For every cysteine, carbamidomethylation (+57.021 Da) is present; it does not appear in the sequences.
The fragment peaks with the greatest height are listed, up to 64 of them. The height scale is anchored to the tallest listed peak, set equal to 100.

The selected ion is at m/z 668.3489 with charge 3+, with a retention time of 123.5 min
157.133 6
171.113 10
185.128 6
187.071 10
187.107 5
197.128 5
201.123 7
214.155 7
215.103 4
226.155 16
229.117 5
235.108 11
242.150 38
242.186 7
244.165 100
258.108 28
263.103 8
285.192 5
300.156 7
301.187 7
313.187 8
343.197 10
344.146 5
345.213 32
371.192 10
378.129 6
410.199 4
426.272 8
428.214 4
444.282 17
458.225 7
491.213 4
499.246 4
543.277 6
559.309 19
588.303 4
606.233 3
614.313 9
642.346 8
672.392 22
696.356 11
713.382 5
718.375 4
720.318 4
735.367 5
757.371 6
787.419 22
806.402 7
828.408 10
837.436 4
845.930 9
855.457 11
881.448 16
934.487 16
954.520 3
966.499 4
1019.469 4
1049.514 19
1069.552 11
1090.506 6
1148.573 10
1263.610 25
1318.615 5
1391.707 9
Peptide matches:
1) AGIADALKDVDFDLDVTPK (99%)
PTMs: none
Calculated monoisotopic mass: 2002.0259 Da
Precursor mass error: -0.5 ppm
Explained intensity: 86%
Source protein: Uncharacterized protein (SPO0628a, V5UYD9)
Precursor neutral mass: 2002.025 Da
Order not fixed by the main ion series: G2-I3, P18-K19
Fragment ions: 244.165 = y_2 | 242.150 = b_3 | 345.213 = y_3 | 258.108 = internal ADA | 1263.610 = y_11 | 787.419 = y_7 | 672.392 = y_6 | 1049.514 = y_9 | 559.309 = y_5 | 444.282 = y_4 | 226.155 = y_2-H2O | 934.487 = y_8 | 881.448 = y_16++ | 855.457 = b_9 | 696.356 = y_12++ | 1069.552 = b_11 | 235.108 = internal DF-CO | 1148.573 = y_10 | 187.071 = internal AD | 171.113 = internal GI | 343.197 = internal KDV | 371.192 = internal IADA | 845.930 = y_15++ | 1391.707 = y_12 | 426.272 = y_4-H2O | 263.103 = internal DF | 313.187 = b_4 | 242.186 = internal LK | 214.155 = a_3 | 300.156 = internal IAD | 201.123 = internal VT | 458.225 = internal KDVD | 157.133 = internal IA-CO | 185.128 = internal IA | 378.129 = internal DFD | 187.107 = internal DV-CO | 285.192 = a_4 | 344.146 = internal DLD | 229.117 = internal DL | 499.246 = b_6 | 215.103 = internal DV | 410.199 = b_5-H2O | 428.214 = b_5 | 491.213 = internal DFDL | 966.499 = y_18++ | 954.520 = b_10

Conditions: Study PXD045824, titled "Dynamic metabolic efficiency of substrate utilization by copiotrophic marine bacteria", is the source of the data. Organisms in this study: Alteromonas macleodii and Ruegeria pomeroyi DSS-3. Conditions of this sample: strain: DSS-3; material: cells; medium: acetate. Cleaved with trypsin. The data come from Orbitrap Fusion.